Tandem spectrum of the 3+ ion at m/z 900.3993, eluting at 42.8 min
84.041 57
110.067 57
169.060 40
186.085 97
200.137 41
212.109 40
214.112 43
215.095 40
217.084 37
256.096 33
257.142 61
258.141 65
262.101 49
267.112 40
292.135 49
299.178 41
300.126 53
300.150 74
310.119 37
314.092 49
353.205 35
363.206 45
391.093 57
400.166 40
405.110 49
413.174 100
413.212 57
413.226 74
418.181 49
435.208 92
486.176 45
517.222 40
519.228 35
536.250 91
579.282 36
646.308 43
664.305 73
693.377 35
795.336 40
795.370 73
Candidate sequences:
1. NANLVDEC[Carbamidomethyl]VVAC[Carbamidomethyl]DDESIMQTC[Carbamidomethyl]QK [0.90]
Mods: carbamidomethylation on C8, carbamidomethylation on C12 and carbamidomethylation on C21 | Formula: C106H175N31O43S4 | Calculated mass: 2698.1343 Da | Intensity explained: 40% | Backbone bonds with an ion: 7 of 22 | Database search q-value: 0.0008 | Organism: Helicobacter pylori | Residues the ladder does not order: N1-A2, V5-I17, C21-K23
Peak identities: y3 +C[Carbamidomethyl]QK = 435.208, y4 +T = 536.250, y5 +Q = 664.305, y6 +M = 795.336, b2 +NA = 186.085, b3 +N = 300.126, b4 +L = 413.212, y2-NH3 = 258.141, y3-NH3 = 418.181, y4-NH3 = 519.228, y5-H2O = 646.308, b2-NH3 = 169.060, int(C[Carbamidomethyl]DD) = 391.093, int(DEC[Carbamidomethyl]) = 405.110

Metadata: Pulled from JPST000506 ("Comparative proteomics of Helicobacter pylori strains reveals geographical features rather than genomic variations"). Experimental condition: organism: Helicobacter pylori. The digest was prepared with trypsin.